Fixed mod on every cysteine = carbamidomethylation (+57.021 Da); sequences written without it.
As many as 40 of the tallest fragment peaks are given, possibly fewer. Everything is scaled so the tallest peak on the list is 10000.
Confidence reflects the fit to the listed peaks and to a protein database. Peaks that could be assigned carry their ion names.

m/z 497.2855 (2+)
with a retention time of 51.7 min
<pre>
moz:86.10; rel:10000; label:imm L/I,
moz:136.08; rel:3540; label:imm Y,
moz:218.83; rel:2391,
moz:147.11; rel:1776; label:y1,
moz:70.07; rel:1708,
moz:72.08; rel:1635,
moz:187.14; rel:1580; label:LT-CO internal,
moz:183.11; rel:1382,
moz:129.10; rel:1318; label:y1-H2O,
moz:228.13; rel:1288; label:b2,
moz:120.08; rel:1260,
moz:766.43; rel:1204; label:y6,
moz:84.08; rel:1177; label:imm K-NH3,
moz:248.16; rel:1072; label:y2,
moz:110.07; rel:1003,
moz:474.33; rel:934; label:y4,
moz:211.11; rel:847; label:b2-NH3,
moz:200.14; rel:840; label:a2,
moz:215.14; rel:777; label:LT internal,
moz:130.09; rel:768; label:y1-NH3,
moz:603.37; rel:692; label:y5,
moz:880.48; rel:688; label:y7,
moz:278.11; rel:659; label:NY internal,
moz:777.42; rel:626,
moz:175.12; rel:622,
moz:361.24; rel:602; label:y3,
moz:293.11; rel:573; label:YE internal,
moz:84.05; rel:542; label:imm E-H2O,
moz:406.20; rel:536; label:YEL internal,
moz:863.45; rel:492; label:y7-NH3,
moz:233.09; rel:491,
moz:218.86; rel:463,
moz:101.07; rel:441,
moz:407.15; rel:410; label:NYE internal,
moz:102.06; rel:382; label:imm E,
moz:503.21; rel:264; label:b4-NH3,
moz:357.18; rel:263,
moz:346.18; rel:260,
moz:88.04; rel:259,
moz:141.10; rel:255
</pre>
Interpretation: LNYELLTK
Estimated probability: 99%
Competing matches: nothing close
Modified residues: none; Monoisotopic mass: 992.5542 Da; Precursor error: +2.2 ppm; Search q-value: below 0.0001; From protein: RE40914p (Dmel\CG7071, Q8SXS0); Species: Drosophila melanogaster; Order not shown by the fragments: none

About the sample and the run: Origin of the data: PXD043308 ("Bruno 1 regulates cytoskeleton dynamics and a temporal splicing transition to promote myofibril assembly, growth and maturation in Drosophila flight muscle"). Sample source (organism): Drosophila melanogaster. The study examines how the CELF family RNA-binding protein Bruno 1 (Bru1) controls myofibril assembly, growth and maturation and a developmental splicing transition in Drosophila indirect flight muscle. Whole-proteome label-free mass spectrometry compared control (w1118) and bru1 mutant (bru1M2) flight muscle at 72 h after puparium formation and in 1-day adults, with 4 biological replicates per genotype, alongside mRNA-Seq. Sample conditions: material: flight muscle. The protein sample was treated with trypsin for digestion. Spectra were recorded on Q Exactive HF using HCD fragmentation.